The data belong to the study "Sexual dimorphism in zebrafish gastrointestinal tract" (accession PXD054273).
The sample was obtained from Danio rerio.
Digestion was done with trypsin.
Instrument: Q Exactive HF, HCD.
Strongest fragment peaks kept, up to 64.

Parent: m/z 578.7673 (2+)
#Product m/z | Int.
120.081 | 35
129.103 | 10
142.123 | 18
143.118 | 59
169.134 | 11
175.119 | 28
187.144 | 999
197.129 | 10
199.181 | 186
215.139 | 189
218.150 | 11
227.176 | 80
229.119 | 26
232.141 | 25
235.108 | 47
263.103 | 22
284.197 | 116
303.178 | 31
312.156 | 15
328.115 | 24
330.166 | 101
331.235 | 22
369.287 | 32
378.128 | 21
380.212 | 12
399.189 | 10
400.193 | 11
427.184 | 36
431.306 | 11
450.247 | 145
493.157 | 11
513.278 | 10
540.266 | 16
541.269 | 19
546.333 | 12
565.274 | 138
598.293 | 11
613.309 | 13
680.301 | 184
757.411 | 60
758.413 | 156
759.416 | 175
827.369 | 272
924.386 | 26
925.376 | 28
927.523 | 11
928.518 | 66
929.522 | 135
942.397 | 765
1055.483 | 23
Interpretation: TLDFDDFAGR
Conf.: confident, 99%
Monoisotopic mass: 1155.5197 Da
Error: +0.3 ppm
Matched intensity: 70%
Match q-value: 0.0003
Protein's organism: Danio rerio
Measured neutral mass: 1155.520 Da
Cleavage: one end was not made by the enzyme
Order not shown by the fragments: none
Assigned peaks: y1 175.119; y2 232.141; y3 303.178; y4 450.247; y5 565.274; y6 680.301; y7 827.369; y8 942.397; y9 1055.483; b2 215.139; b3 330.166; y8-18 924.386; b2-18 197.129; b3-18 312.156; a2 187.144; internal LD 229.119; internal DF-28 235.108; internal DF 263.103; internal DFD 378.128; internal DFDD 493.157; immonium F 120.081